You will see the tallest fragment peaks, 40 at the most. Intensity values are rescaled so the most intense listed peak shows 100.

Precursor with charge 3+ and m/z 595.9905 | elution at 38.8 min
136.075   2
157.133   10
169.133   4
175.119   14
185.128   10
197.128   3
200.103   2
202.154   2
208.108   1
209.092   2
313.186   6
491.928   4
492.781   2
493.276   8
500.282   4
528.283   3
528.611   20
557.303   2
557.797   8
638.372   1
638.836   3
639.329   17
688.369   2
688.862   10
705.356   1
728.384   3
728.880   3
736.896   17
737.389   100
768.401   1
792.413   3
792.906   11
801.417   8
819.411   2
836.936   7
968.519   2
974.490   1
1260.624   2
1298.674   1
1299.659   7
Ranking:
  LAQPVYETVQ(+0.98)RPLDR 99%
Calculated monoisotopic mass: 1784.9421 Da; Backbone bonds with an ion: 9 of 14; Source protein: tRNA-dihydrouridine(20) synthase [NAD(P)+]-like (DUS2, Q9NX74); Measured neutral mass: 1784.950 Da
Peak identities:
  175.119 y1
  500.282 y4
  493.276 y8++
  557.797 y9++
  639.329 y10++
  688.862 y11++
  737.389 y12++
  491.928 y12+++
  836.936 y14++
  185.128 b2
  313.186 b3
  801.417 b7
  638.372 y5-H2O
  768.401 y6-NH3
  968.519 y8-NH3
  1260.624 y10-NH3
  728.384 y12-H2O++
  728.880 y12-NH3++
  792.413 y13-H2O++
  792.906 y13-NH3++
  157.133 a2
  169.133 internal PV-CO
  197.128 internal PV
  200.103 internal AQ
  136.075 immonium Y

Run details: The biological source of the sample is Homo sapiens. The protease here was trypsin. Ion dissociation was performed by HCD.